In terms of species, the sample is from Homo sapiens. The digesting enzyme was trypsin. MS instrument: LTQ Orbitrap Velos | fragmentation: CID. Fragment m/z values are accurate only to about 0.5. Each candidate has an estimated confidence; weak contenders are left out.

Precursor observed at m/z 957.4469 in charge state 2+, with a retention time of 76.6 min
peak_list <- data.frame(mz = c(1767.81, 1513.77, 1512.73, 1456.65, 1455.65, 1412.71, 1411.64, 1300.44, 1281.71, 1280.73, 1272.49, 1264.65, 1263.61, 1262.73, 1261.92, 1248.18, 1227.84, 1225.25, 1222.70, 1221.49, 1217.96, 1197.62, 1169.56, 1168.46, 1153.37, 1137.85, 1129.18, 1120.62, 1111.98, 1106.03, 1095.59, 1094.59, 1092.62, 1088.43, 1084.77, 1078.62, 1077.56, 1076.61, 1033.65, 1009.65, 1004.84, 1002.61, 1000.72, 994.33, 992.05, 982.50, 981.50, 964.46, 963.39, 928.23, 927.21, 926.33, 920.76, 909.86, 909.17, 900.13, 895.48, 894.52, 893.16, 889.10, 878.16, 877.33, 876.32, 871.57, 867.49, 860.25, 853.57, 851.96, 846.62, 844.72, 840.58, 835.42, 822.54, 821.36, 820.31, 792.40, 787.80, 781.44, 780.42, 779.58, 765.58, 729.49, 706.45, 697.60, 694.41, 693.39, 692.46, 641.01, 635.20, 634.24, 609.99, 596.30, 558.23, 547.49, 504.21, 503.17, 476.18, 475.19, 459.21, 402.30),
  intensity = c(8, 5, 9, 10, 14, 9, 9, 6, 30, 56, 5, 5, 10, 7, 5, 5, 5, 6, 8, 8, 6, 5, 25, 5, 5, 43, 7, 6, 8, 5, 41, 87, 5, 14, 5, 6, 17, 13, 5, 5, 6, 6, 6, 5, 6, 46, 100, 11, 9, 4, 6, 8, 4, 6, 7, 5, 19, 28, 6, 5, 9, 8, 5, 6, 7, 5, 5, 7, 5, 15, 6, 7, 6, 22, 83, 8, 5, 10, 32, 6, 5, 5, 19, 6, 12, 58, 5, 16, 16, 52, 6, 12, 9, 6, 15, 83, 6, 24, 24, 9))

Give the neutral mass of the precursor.
Neutral mass: 1912.879 Da; formula: (m/z − 1.00728) × 2.

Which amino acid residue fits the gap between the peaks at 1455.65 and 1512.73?
Taking the difference yields 57.08, in agreement with glycine (G), residue mass 57.02.

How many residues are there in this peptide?
17 residues.

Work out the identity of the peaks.
402.30 (y4), 459.21 (y5 +G), 596.30 (y6 +H), 693.39 (y7 +P), 780.42 (y8 +S), 894.52 (y9 +N), 981.50 (y10 +S), 1094.59 (y11 +L), 1280.73 (y12 +W), 641.01 (y12^2), 1411.64 (y13 +M), 706.45 (y13^2), 844.72 (y15^2 +LY), 503.17 (b4), 634.24 (b5 +M), 820.31 (b6 +W), 1221.49 (b10), 1455.65 (b12 +PH), 1512.73 (b13 +G), 1767.81 (b16 +PSA), 963.39 (y10-18), 964.46 (y10-17), 1076.61 (y11-18), 1077.56 (y11-17), 1262.73 (y12-18), 1263.61 (y12-17), 475.19 (a4), 792.40 (a6), 504.21 (b4 M+1), 635.20 (b5 M+1), 694.41 (y7 M+1), 781.44 (y8 M+1), 821.36 (b6 M+1), 895.48 (y9 M+1), 982.50 (y10 M+1), 1078.62 (y11-17 M+1), 1095.59 (y11 M+1), 1264.65 (y12-17 M+1), 1281.71 (y12 M+1), 1412.71 (y13 M+1), 1456.65 (b12 M+1), 1513.77 (b13 M+1)

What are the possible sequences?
{"(-17.03)-QDLYMWLSNSPHGPSAK": "very high, 99%"}

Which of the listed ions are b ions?
b4, b5, b6, b10, b12, b13 and b16.

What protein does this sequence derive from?
Ribosome biogenesis protein BRX1 homolog (BRIX1, Q8TDN6), residues 124 to 140.